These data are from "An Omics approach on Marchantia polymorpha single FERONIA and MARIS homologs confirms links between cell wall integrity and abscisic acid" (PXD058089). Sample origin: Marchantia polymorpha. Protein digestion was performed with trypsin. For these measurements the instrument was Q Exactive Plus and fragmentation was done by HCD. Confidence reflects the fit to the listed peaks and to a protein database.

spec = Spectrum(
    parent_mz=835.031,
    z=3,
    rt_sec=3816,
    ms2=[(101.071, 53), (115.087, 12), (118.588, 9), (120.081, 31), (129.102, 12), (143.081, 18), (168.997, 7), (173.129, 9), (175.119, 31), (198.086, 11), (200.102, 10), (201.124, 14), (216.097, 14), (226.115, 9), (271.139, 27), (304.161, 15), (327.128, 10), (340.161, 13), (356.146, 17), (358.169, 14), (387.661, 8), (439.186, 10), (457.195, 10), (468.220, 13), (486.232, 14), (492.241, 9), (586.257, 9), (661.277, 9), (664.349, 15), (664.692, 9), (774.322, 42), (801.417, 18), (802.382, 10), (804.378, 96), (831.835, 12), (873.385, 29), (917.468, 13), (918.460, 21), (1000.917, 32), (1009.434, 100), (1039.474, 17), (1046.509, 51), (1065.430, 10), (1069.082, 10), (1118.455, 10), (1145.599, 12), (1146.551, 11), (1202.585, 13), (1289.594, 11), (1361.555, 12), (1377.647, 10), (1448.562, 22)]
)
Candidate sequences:
1. AAQSQPEETLSENNMVSDMHER (99%)
PTMs: none | Theoretical neutral mass: 2502.0751 Da | Intensity explained: 55% | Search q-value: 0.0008 | Neutral mass: 2502.071 Da
Fragment ions:
101.071,imm. Q
115.087,a2
143.081,b2
173.129,internal LS-CO
175.119,y1
198.086,internal QS-H2O
200.102,internal AQ
201.124,internal LS
216.097,internal QS
271.139,b3
304.161,y2
340.161,b4-H2O
356.146,internal PEE
358.169,b4
387.661,y6^2
457.195,internal PEET
468.220,b5-H2O
486.232,b5
774.322,y6
873.385,y7
1000.917,y17-NH3^2
1009.434,y17^2
1118.455,y9
1361.555,y11
1448.562,y12